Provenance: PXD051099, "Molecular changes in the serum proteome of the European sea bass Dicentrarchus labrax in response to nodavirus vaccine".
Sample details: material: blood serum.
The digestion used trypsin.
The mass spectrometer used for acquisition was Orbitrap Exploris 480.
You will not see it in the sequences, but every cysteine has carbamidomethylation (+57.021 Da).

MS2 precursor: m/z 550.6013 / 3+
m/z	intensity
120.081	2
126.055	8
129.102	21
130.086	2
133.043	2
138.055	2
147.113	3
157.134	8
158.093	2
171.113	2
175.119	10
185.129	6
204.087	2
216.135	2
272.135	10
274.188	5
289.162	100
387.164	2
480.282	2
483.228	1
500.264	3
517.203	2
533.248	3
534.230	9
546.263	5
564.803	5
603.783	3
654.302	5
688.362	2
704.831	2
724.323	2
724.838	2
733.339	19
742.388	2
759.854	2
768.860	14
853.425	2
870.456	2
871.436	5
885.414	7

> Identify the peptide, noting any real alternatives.
#1 LAGTTDECSGRVEVR (high, 99%)

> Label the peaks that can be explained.
175.119: y1+; 274.188: y2+; 546.263: y9++; 603.783: y10++; 654.302: y11++; 704.831: y12++; 733.339: y13++; 768.860: y14++; 185.129: b2+; 158.093: y1-NH3+; 724.323: y13-H2O++; 759.854: y14-H2O++; 157.134: a2+; 133.043: immonium C(cam)